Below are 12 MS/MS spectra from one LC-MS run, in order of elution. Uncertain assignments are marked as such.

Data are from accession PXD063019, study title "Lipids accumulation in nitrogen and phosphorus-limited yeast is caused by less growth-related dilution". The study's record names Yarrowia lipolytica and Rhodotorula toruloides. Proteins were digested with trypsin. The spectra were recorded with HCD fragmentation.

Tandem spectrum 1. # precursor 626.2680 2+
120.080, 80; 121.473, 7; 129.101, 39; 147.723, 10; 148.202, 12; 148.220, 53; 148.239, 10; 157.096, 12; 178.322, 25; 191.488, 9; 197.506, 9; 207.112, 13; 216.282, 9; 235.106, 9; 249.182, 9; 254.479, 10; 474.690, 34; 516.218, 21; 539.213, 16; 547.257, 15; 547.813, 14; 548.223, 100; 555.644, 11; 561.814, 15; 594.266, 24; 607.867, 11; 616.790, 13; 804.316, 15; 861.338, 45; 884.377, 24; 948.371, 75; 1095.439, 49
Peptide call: GVFSGM[Oxidation]DEHEK [good]
PTMs: oxidation on M6
Precursor mass error: -1.8 ppm
What each peak is: y6 = 804.316; y7 = 861.338; y8 = 948.371; y8++ = 474.690; y9 = 1095.439; y9++ = 548.223; b2 = 157.096; y8-CH4SO = 884.377; y9-H2O++ = 539.213; a2 = 129.101; parent-CH4SO++ = 594.266; internal FS-CO = 207.112; internal FS = 235.106; Imm-F = 120.080

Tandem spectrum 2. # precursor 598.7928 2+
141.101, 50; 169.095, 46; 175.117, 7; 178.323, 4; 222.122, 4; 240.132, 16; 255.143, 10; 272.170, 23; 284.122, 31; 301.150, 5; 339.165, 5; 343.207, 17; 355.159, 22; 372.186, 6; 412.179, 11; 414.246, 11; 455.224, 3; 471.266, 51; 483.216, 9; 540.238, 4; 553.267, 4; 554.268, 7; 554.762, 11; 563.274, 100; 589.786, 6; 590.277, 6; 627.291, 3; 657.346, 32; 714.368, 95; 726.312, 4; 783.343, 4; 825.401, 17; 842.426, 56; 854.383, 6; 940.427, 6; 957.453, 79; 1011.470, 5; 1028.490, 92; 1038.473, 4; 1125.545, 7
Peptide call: APADQGWGAAPR [firm]
PTMs: none
Precursor mass error: -2.0 ppm
What each peak is: y1 = 175.117; y2 = 272.170; y3 = 343.207; y4 = 414.246; y5 = 471.266; y6 = 657.346; y7 = 714.368; y8 = 842.426; y9 = 957.453; y10 = 1028.490; y11 = 1125.545; y11++ = 563.274; b2 = 169.095; b3 = 240.132; b4 = 355.159; b5 = 483.216; b6 = 540.238; b7 = 726.312; b8 = 783.343; b9 = 854.383; y2-NH3 = 255.143; y8-NH3 = 825.401; y9-NH3 = 940.427; y10-NH3 = 1011.470; y11-H2O++ = 554.268; y11-NH3++ = 554.762; b3-H2O = 222.122; a2 = 141.101; a5 = 455.224; parent-H2O++ = 589.786; parent-NH3++ = 590.277; internal PAD = 284.122; internal PADQ = 412.179

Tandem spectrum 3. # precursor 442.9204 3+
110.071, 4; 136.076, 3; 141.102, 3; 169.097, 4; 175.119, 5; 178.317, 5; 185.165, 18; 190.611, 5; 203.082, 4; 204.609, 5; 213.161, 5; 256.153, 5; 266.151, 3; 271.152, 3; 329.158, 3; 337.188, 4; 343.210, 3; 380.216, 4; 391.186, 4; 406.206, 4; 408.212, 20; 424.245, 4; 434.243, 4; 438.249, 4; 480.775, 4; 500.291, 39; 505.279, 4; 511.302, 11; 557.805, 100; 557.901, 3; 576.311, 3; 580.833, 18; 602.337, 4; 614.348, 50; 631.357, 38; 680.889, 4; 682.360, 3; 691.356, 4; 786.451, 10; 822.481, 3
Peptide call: VLDGRPIAVSGSR [firm]
PTMs: none
Precursor mass error: -1.6 ppm
What each peak is: y1 = 175.119; y4 = 406.206; y5 = 505.279; y6 = 576.311; y8 = 786.451; y10++ = 500.291; y11++ = 557.805; y12++ = 614.348; b2 = 213.161; b8 = 822.481; a2 = 185.165; internal DGR = 329.158

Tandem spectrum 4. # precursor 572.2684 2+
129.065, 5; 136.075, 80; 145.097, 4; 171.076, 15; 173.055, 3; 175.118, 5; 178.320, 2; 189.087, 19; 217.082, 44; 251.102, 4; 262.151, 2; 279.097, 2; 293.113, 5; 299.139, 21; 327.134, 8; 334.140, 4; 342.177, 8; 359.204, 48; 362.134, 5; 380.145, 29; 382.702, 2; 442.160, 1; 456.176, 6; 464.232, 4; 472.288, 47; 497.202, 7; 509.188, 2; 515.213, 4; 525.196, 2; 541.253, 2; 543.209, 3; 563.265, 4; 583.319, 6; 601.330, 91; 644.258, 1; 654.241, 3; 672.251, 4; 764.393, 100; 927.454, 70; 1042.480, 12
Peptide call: TDYYELPSR [firm]
PTMs: none
Precursor mass error: -1.9 ppm
What each peak is: y1 = 175.118; y2 = 262.151; y3 = 359.204; y4 = 472.288; y5 = 601.330; y6 = 764.393; y6++ = 382.702; y7 = 927.454; y7++ = 464.232; y8 = 1042.480; b2 = 217.082; b3 = 380.145; b4 = 543.209; b5 = 672.251; y3-NH3 = 342.177; y5-H2O = 583.319; b3-H2O = 362.134; b4-H2O = 525.196; b5-H2O = 654.241; a2 = 189.087; a4 = 515.213; a5 = 644.258; parent-H2O++ = 563.265; internal DY-CO = 251.102; internal DY = 279.097; internal YE = 293.113; internal YY-CO = 299.139; internal YY = 327.134; internal DYY = 442.160; internal YYE = 456.176; Imm-Y = 136.075

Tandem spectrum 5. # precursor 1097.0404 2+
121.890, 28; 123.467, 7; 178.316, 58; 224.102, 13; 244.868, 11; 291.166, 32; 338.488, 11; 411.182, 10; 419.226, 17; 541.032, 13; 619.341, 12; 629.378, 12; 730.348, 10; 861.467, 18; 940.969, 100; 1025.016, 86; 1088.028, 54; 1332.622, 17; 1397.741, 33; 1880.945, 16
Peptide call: GSPAPEEQPARPDLESLQSGK [good]
PTMs: none
Precursor mass error: -2.1 ppm
What each peak is: y3 = 291.166; y4 = 419.226; y6 = 619.341; y8 = 861.467; y13 = 1397.741; y17 = 1880.945; y17++ = 940.969; y19++ = 1025.016; b13 = 1332.622; b3-H2O = 224.102; parent-H2O++ = 1088.028

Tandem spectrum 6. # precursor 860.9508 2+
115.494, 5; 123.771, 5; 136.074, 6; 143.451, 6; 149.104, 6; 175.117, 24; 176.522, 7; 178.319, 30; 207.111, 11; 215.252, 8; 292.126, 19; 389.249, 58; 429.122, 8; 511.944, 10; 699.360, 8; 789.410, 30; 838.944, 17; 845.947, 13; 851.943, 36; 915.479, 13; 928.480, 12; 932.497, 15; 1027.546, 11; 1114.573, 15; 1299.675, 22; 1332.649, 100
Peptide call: SFGIGQSVRPTSDLTR [good]
PTMs: none
Precursor mass error: -1.9 ppm
What each peak is: y1 = 175.117; y3 = 389.249; y7 = 789.410; b3 = 292.126; b9 = 932.497; b13 = 1332.649; y8-NH3 = 928.480; y9-NH3 = 1027.546; y10-NH3 = 1114.573; y12-NH3 = 1299.675; b9-NH3 = 915.479; a2 = 207.111; parent-H2O++ = 851.943

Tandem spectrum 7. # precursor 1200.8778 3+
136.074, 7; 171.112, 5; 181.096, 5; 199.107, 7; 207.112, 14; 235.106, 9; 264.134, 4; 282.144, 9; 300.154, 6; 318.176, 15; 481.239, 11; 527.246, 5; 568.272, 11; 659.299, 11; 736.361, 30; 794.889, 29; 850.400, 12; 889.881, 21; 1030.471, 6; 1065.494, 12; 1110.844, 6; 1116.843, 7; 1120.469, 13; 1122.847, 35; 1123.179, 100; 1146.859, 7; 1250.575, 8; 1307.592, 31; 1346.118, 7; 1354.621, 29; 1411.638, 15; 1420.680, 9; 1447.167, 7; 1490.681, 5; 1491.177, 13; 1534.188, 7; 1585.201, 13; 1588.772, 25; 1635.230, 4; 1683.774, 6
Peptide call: YAPTTSSANPFSNTHGTYDPALGGQSQNPASYGGGK [good]
PTMs: none
Precursor mass error: -2.0 ppm
What each peak is: y4 = 318.176; y5 = 481.239; y6 = 568.272; y8 = 736.361; y9 = 850.400; y11 = 1065.494; y13 = 1250.575; y14 = 1307.592; y15 = 1420.680; y17 = 1588.772; y17++ = 794.889; y27++ = 1354.621; y28++ = 1411.638; y29++ = 1447.167; y30++ = 1490.681; y31++ = 1534.188; y33++ = 1635.230; y34++ = 1683.774; y34+++ = 1122.847; b2 = 235.106; y27-NH3++ = 1346.118; a2 = 207.112; internal LG = 171.112; internal PT-H2O = 181.096; internal PT = 199.107; internal PTT-H2O = 282.144; internal PTT = 300.154; Imm-Y = 136.074; y34+++ isotope = 1123.179; y30++ isotope = 1491.177

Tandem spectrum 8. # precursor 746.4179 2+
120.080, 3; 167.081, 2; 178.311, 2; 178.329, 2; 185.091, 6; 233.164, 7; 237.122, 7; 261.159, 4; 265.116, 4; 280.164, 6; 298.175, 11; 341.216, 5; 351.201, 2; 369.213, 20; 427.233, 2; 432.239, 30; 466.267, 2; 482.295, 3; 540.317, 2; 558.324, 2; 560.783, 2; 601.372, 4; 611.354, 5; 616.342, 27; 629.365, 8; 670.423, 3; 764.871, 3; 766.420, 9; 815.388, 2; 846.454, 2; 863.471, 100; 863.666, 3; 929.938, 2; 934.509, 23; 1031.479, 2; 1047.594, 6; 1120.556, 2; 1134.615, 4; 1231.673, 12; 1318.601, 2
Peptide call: LFPSLAPPATQPPR [good]
PTMs: none
Precursor mass error: -2.2 ppm
What each peak is: y7 = 766.420; y8 = 863.471; y8++ = 432.239; y9 = 934.509; y10 = 1047.594; y11 = 1134.615; y12 = 1231.673; y12++ = 616.342; b2 = 261.159; b5 = 558.324; b6 = 629.365; y8-NH3 = 846.454; b4-H2O = 427.233; b5-H2O = 540.317; b6-H2O = 611.354; a2 = 233.164; a6 = 601.372; internal PS-H2O = 167.081; internal PS = 185.091; internal PSL-H2O = 280.164; internal PSL = 298.175; internal PSLA = 369.213; internal PSLAP = 466.267; Imm-F = 120.080

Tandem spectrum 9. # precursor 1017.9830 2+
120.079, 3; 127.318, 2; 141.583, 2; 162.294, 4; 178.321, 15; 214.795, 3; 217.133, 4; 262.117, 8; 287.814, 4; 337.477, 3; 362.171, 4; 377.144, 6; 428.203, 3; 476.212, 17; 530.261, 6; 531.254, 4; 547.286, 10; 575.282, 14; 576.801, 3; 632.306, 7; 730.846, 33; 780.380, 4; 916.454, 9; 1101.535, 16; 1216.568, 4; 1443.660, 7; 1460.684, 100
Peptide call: VDFNVPFDGQGNITNNQR [good]
PTMs: none
Precursor mass error: -2.0 ppm
What each peak is: y4 = 531.254; y5 = 632.306; y8 = 916.454; y10 = 1101.535; y11 = 1216.568; y13 = 1460.684; y13++ = 730.846; y14++ = 780.380; b3 = 362.171; b4 = 476.212; b5 = 575.282; y13-NH3 = 1443.660; a5 = 547.286; internal FN = 262.117; internal DFN = 377.144; Imm-F = 120.079

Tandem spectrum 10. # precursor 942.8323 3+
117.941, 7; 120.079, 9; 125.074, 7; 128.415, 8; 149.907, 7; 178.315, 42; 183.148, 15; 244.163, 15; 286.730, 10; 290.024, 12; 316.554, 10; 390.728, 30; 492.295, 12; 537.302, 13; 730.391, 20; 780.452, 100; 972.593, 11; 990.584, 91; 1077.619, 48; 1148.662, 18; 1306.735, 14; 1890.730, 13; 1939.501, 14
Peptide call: FLSTTNALAGSSPSVSGTASPIPGATPLPK [tentative]
What each peak is: y2 = 244.163; y8 = 780.452; y8++ = 390.728; y10 = 990.584; y11 = 1077.619; y12 = 1148.662; y14 = 1306.735; y10-H2O = 972.593; Imm-F = 120.079

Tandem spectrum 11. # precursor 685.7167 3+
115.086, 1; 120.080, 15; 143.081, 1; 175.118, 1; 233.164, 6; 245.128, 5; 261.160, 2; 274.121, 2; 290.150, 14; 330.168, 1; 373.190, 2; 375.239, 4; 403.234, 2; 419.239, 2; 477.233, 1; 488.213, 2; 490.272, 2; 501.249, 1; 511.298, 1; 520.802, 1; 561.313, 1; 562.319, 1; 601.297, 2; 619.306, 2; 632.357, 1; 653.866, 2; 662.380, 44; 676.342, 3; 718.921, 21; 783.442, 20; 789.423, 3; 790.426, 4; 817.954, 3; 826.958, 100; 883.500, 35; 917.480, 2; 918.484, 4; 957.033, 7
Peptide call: AAFISEIPSVRPYLPPAAR [firm]
PTMs: none
Precursor mass error: -1.5 ppm
What each peak is: y1 = 175.118; y5 = 511.298; y9++ = 520.802; y12++ = 662.380; y13++ = 718.921; y14++ = 783.442; y15++ = 826.958; y16++ = 883.500; y17++ = 957.033; b2 = 143.081; b3 = 290.150; b4 = 403.234; b6 = 619.306; y12-NH3++ = 653.866; y15-H2O++ = 817.954; b6-H2O = 601.297; a2 = 115.086; a4 = 375.239; internal FI-CO = 233.164; internal FI = 261.160; internal ISE = 330.168; internal FISE = 477.233; Imm-F = 120.080

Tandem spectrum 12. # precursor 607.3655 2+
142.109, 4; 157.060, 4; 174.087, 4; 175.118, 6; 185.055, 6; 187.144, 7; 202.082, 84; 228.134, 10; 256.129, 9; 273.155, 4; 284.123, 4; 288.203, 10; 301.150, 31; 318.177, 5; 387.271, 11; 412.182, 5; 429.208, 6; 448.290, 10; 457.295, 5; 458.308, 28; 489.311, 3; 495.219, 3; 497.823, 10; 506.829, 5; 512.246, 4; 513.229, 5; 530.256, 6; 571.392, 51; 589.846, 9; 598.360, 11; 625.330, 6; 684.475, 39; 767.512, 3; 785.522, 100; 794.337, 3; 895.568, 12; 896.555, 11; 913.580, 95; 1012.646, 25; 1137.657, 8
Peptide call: SNVQTILAVLR [firm]
PTMs: none
Precursor mass error: -2.1 ppm
What each peak is: y1 = 175.118; y2 = 288.203; y3 = 387.271; y4 = 458.308; y5 = 571.392; y6 = 684.475; y7 = 785.522; y8 = 913.580; y8++ = 457.295; y9 = 1012.646; y9++ = 506.829; b2 = 202.082; b3 = 301.150; b4 = 429.208; b5 = 530.256; y7-H2O = 767.512; y8-H2O = 895.568; y8-NH3 = 896.555; y8-H2O++ = 448.290; y9-H2O++ = 497.823; b2-NH3 = 185.055; b3-NH3 = 284.123; b4-NH3 = 412.182; b5-H2O = 512.246; b5-NH3 = 513.229; b6-H2O = 625.330; a2 = 174.087; a3 = 273.155; parent-H2O++ = 598.360; internal VQ = 228.134